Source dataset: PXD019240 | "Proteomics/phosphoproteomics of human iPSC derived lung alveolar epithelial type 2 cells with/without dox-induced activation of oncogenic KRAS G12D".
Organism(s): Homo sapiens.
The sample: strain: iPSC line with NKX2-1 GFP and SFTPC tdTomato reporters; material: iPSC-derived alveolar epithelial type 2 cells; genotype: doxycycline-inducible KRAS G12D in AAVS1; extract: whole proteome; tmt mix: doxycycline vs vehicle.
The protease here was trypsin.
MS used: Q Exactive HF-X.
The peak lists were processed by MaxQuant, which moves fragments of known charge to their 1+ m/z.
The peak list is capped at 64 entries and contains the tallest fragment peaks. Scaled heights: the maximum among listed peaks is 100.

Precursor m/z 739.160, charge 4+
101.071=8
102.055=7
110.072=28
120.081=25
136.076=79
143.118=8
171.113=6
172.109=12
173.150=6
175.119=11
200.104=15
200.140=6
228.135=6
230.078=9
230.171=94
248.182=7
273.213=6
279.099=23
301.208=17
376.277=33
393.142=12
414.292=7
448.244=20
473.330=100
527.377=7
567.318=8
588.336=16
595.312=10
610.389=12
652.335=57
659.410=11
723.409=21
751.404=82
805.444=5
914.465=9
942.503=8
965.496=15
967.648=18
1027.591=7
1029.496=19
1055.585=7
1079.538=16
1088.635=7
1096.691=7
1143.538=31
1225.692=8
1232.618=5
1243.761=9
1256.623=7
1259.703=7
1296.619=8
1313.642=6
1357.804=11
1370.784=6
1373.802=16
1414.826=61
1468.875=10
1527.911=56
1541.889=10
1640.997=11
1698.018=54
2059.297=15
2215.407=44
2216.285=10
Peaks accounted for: 376.28 [y1] | 473.33 [y2] | 610.39 [y3] | 967.65 [y4] | 1096.69 [y5] | 1243.76 [y6] | 1357.80 [y7] | 1414.83 [y8] | 1527.91 [y9] | 1641.00 [y10] | 1698.02 [y11] | 301.21 [b1] | 448.24 [b2] | 595.31 [b3] | 652.34 [b4] | 751.40 [b5] | 914.47 [b6] | 1029.50 [b7] | 1143.54 [b8] | 1256.62 [b9] | 1313.64 [b10] | 588.34 [b4-CH4SO] | 965.50 [b7-CH4SO] | 1079.54 [b8-CH4SO] | 1296.62 [b10-NH3] | 273.21 [a1] | 567.32 [a3] | 723.41 [a5] | 143.12 [int. IG-CO] | 171.11 [int. IG] | 200.14 [int. NI-CO] | 228.14 [int. NI] | 230.08 [int. DN] | 279.10 [int. YD] | 393.14 [int. YDN] | 102.06 [immonium E] | 110.07 [immonium H] | 120.08 [immonium F] | 136.08 [immonium Y] | 230.17 [whole tag]
Peptide call: (tmt)-AM(ox)FGVYDNIGILGNFEK(tmt)HPK(tmt), probability 99%
Elemental formula: C128[13C]12H216N29[15N]3O35S
Explained intensity: 80%
Bond coverage: 19 of 19
From protein: Large ribosomal subunit protein mL51 (MRPL51, Q4U2R6)
Residues: 52-71
Measured neutral mass: 2952.611 Da